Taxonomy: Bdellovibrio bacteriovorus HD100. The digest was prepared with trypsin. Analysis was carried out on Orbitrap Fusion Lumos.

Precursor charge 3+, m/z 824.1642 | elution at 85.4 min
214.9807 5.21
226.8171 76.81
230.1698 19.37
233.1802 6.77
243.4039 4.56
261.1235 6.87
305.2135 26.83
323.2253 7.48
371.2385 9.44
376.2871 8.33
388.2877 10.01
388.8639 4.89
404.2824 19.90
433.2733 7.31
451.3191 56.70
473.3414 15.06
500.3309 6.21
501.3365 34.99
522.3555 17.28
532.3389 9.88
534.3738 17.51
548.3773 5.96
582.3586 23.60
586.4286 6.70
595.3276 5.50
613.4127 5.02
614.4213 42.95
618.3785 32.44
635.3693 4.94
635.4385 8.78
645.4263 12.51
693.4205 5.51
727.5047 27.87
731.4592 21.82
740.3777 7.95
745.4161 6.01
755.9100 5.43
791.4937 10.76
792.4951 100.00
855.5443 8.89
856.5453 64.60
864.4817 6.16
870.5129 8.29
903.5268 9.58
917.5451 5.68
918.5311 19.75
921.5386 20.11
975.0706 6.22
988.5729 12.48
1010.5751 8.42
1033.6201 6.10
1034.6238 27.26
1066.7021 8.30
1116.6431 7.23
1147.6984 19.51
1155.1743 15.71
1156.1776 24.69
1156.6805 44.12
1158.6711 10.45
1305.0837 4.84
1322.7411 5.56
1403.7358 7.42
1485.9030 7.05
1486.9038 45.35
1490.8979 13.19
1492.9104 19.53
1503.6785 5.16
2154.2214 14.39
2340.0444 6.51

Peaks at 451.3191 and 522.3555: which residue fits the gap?
The observed gap, 71.0364, agrees with the residue mass of alanine (A), 71.0371.

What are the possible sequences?
(tmtpro)-VVDIWAQTADK(tmtpro)IAK(tmtpro), probability 0.99

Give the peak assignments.
451.32,y1
522.36,y2
635.44,y3
534.37,y4(2+)
870.51,y10(2+)
404.28,b1
618.38,b3
731.46,b4
917.55,b5
988.57,b6
1116.64,b7
1403.74,b10
918.53,b11(2+)
975.07,b12(2+)
1010.58,b13(2+)
376.29,a1
305.21,cleaved tag

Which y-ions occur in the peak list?
y1, y2, y3, y4 and y10.

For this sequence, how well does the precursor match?
A theoretical m/z of 824.1665 puts the error at -2.8 ppm.

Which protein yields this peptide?
DNA-directed RNA polymerase subunit beta' (rpoC, Q6MJ10), residues 669 to 682.

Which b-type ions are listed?
b1, b3, b4, b5, b6, b7, b10, b11, b12 and b13.